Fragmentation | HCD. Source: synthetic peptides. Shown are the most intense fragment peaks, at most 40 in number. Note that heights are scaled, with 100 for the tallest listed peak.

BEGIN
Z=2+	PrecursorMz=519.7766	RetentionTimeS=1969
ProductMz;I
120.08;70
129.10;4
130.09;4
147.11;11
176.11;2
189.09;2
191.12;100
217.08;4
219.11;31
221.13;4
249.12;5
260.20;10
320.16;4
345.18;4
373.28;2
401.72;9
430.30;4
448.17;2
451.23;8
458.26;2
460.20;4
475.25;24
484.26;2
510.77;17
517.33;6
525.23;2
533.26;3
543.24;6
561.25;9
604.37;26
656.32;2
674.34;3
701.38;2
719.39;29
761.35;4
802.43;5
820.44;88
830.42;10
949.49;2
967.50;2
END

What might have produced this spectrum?
AFTDSSGLIK (almost certain)

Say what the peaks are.
120.08 imm. F
129.10 y1-18
130.09 y1-17
147.11 y1
189.09 int. TD-28
191.12 a2
217.08 int. TD
219.11 b2
221.13 int. FT-28
249.12 int. FT
260.20 y2
320.16 b3
345.18 int. SSGL
373.28 y3
401.72 y8-18(2+)
430.30 y4
475.25 y9-18(2+)
484.26 y9(2+)
510.77 p-18(2+)
517.33 y5
604.37 y6
701.38 y7-18
719.39 y7
761.35 b8-18
802.43 y8-18
820.44 y8
949.49 y9-18
967.50 y9

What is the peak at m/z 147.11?
m/z: 147.11 | Ion: y1 | Description: the last residue (K), charge 1+

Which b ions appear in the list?
b2 and b3.

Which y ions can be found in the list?
y1, y2, y3, y4, y5, y6, y7, y8 and y9.

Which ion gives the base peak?
m/z 191.12 is labelled a2, which refers to the first 2 residues (AF), charge 1+, minus CO.